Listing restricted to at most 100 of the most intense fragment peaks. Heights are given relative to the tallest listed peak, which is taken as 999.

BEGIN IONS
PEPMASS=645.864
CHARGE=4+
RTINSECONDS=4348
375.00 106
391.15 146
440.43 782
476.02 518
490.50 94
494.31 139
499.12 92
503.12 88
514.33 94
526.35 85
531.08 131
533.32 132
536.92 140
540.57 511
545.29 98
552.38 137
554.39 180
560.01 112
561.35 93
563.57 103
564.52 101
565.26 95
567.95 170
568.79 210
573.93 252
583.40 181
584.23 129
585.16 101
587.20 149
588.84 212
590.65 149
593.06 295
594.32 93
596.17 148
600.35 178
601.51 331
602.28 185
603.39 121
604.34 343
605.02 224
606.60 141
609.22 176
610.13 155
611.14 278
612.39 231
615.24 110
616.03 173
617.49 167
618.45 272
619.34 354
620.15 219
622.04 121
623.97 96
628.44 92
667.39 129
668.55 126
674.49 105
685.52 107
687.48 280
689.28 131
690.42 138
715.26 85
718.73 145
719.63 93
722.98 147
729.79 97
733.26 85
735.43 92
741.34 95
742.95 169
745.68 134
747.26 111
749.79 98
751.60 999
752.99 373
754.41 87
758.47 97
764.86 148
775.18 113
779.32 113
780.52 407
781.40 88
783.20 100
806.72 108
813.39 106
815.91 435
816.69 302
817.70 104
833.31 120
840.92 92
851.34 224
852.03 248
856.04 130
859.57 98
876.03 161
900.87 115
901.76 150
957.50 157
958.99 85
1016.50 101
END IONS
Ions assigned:
- 674.49: y6
- 687.48: y12++
- 722.98: y13++
- 751.60: y14++
- 815.91: y15++
- 957.50: y18++
- 554.39: b4
- 667.39: b5
- 780.52: b6
- 440.43: b7++
- 476.02: b8++
- 540.57: b9++
- 604.34: b11++
- 781.40: b6 iso1
Possible identities:
  (cam)-RLNIIIVAEGAIDTQNKPITSEK [toss-up]
Neutral mass: 2579.427 Da

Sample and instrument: Sampled organism(s): Homo sapiens. Experimental condition: strain: 38HK (HPV38 E6/E7-transformed keratinocytes); material: nuclear protein extract; extract: tandem affinity purification (IgG then calmodulin). The protein sample was treated with trypsin for digestion. Recorded with CID fragmentation (instrument: LTQ Orbitrap Elite). MS2 resolution: low (0.5 m/z tolerance).